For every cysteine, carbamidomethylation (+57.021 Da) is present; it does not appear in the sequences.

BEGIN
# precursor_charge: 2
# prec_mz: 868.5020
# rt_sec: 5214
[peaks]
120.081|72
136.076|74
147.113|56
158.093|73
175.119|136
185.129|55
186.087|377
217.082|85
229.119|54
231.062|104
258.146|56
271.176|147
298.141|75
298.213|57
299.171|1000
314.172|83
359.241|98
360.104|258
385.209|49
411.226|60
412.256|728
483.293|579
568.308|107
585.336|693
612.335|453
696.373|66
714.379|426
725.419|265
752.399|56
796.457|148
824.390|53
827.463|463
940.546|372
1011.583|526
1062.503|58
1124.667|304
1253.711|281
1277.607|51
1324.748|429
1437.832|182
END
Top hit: [Carbamyl]-AALLAELALLEPEALR
Probability: 0.99
Molecular formula: C78H134N20O24
Calculated monoisotopic mass: 1734.9880 Da
Share of listed intensity explained: 89%
Bond coverage: 12 of 15
Protein: UDP-N-acetylhexosamine pyrophosphorylase-like protein 1 (UAP1L1, Q3KQV9)
Protein positions: 32-47
Stretches of unproven order: A1-A2, P12-E13, A14-L15
Ion assignments:
- a2, 158.09
- y1, 175.12
- internal-AL, 185.13
- b2, 186.09
- a3, 271.18
- internal-PEA, 298.14
- internal-ALL, 298.21
- b3, 299.17
- internal-LAE, 314.17
- y3, 359.24
- internal-AELA, 385.21
- internal-PEAL, 411.23
- b4, 412.26
- b5, 483.29
- y5-NH3, 568.31
- y5, 585.34
- b6, 612.34
- y6-H2O, 696.37
- y6, 714.38
- b7, 725.42
- b8, 796.46
- y7, 827.46
- y8, 940.55
- y9, 1011.58
- y10, 1124.67
- y11, 1253.71
- y12, 1324.75
- y13, 1437.83

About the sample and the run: The sample derives from Homo sapiens. Conditions of this sample: clinical group: histologically normal; time: adult; material: monocytes; extract: basic reversed-phase peptide fractionation; method: basic reversed-phase fractionation, LTQ Orbitrap Elite; fraction: 02. Proteolysis was carried out with trypsin. Fragmentation by HCD.